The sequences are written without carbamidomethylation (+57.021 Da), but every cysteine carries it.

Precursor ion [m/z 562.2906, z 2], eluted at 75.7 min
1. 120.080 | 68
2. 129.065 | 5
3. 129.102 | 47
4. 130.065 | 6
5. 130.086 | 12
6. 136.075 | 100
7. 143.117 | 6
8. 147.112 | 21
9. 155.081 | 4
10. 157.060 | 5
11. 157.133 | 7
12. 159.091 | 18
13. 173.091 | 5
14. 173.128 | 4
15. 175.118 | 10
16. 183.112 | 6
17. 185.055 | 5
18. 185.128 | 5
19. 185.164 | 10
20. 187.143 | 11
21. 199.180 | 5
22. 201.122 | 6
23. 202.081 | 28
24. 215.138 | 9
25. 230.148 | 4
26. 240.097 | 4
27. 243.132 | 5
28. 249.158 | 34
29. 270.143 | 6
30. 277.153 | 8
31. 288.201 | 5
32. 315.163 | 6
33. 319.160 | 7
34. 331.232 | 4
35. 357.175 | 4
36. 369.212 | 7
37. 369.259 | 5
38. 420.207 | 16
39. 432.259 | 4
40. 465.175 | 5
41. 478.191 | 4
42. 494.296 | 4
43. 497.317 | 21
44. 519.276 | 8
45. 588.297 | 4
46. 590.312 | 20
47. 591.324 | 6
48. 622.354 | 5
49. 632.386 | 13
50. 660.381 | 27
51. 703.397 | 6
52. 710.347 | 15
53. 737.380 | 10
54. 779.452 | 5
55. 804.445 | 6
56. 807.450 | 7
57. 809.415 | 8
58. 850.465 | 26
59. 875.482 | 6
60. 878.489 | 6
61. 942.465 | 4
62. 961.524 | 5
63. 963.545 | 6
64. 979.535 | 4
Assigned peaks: 147.112 y1, 432.259 y3, 710.347 y5, 809.415 y6, 202.081 b2, 315.163 b3, 129.102 y1-H2O, 130.086 y1-NH3, 185.055 b2-NH3, 465.175 int. YDW, 136.075 immonium Y, 159.091 immonium W
Ranked matches:
1) SNLVYDWVK (near certain, 98%)
Theoretical neutral mass: 1122.5710 Da | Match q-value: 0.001 | Organism: Mus musculus | Observed mass: 1122.567 Da | Peptide ends: one end was not made by the enzyme | Residues whose order the peaks leave open: S1-N2, Y5-D6, W7-V8

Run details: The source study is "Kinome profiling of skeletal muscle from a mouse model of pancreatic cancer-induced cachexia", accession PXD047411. The sample originates from Mus musculus. Sample details: strain: C57BL/6J; material: quadriceps muscle; extract: multiplexed kinase inhibitor bead enrichment. The proteins were cleaved with trypsin. Setup: Q Exactive HF, HCD.